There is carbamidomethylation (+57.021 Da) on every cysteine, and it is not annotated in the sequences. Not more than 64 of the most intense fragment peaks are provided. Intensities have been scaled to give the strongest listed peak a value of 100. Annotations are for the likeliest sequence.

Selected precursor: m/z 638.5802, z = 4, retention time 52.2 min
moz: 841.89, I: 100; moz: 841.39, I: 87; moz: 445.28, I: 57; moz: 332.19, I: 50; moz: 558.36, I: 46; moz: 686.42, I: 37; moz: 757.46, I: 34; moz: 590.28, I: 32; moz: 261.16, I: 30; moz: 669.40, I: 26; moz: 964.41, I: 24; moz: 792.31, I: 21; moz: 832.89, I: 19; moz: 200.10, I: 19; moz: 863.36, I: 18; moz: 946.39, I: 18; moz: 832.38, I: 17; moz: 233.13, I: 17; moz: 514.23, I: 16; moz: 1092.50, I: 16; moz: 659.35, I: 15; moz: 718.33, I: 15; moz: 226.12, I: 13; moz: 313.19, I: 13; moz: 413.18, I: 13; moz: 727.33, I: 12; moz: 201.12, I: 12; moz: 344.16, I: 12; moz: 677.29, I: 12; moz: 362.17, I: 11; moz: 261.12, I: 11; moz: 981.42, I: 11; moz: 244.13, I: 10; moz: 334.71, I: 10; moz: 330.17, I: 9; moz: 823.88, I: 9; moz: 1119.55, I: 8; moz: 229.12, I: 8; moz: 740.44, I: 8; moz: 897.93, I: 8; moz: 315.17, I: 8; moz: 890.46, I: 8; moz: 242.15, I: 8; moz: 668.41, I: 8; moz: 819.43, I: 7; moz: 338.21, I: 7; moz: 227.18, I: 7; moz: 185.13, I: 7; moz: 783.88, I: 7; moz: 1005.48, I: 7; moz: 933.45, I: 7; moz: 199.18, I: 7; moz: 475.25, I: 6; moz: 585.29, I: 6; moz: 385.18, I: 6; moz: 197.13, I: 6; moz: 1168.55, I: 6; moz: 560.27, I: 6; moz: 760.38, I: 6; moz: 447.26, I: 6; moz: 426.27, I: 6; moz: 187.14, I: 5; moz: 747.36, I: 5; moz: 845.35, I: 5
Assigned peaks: internal IA at 185.13, internal II-CO at 199.18, internal AQ at 200.10, internal LD-CO at 201.12, internal II at 227.18, internal LD at 229.12, internal PY-CO at 233.13, internal QI at 242.15, y2-NH3 at 244.13, internal PY at 261.12, y2 at 261.16, internal IAQ at 313.19, y3-NH3 at 315.17, y3 at 332.19, internal PYT-H2O at 344.16, internal PYT at 362.17, a4 at 385.18, b4 at 413.18, internal IAQI at 426.27, y4 at 445.28, internal PYTL at 475.25, b5 at 514.23, y5 at 558.36, internal PYTLD at 590.28, y6-NH3 at 669.40, b6 at 677.29, y6 at 686.42, b13-H2O++ at 718.33, b13++ at 727.33, y7-NH3 at 740.44, y7 at 757.46, b14++ at 783.88, b7 at 792.31, b15-H2O++ at 832.38, b15-H2O++ M+1 at 832.89, b15++ at 841.39, b15++ M+1 at 841.89, b8-H2O at 845.35, b8 at 863.36, b16++ at 897.93, b17++ at 933.45, b9-H2O at 946.39, b9 at 964.41, b10 at 1092.50
Call: TSSHTYDATKPYTLDIAQIIANK
Confidence in the match: confident
Formula: C113H179N29O38
Theoretical neutral mass: 2550.2966 Da
Share of listed intensity explained: 85%
Backbone bonds with an ion: 16 of 22
Residues the ladder does not order: T1-H4, P11-T13, N22-K23

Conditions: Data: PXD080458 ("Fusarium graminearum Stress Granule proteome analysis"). The specimen is from Fusarium graminearum. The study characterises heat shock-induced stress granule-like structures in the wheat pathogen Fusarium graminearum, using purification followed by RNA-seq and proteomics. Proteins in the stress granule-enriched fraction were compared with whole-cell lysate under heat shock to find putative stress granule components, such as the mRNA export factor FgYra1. Proteins were subjected to digestion with trypsin. Measured on Q Exactive.